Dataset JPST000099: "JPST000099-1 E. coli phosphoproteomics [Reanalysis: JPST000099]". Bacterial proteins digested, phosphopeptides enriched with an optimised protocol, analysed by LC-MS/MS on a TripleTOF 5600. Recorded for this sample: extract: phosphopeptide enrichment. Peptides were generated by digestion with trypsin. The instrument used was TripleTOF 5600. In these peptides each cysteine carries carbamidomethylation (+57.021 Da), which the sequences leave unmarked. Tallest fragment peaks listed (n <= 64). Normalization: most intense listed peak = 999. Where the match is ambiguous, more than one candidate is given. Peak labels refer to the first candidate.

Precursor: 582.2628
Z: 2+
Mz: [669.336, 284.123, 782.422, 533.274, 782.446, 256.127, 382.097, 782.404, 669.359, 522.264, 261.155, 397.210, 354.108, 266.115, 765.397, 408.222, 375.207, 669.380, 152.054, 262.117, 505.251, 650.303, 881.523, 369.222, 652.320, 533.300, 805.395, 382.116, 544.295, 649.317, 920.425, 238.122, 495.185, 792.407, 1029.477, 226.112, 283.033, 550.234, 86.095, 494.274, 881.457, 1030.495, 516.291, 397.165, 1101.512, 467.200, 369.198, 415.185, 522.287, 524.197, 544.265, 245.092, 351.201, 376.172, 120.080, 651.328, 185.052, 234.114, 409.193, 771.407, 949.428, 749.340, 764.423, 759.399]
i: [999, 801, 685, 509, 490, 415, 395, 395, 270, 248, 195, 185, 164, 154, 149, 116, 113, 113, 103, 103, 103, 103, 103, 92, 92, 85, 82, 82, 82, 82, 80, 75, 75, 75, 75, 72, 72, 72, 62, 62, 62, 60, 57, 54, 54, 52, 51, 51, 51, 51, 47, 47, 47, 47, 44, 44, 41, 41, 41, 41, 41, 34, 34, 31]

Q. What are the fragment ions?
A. y2 261.155; y3 408.222; y4 522.264; y5 669.336; y6 782.422; b2 283.033; b3 382.097; b4 495.185; y5-NH3 652.320; y6-NH3 765.397; b2-H3PO4 185.052; b3-H3PO4 284.123; b4-H3PO4 397.210; b7-H3PO4 805.395; a3 354.108; p-H3PO4²⁺ 533.274; internal FN 262.117; imm(L/I) 86.095; imm(F) 120.080

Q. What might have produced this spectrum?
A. S(+79.97)DVLFNFNK
P(correct): 0.99
Other possibilities: none found

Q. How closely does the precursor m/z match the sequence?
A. The mass error is +4.3 ppm, as the calculated m/z is 582.2603.

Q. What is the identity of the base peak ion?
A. The peak at m/z 669.336 is assigned to y5, which represents the last 5 residues (FNFNK), charge 1+.

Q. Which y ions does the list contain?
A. y2, y3, y4, y5 and y6.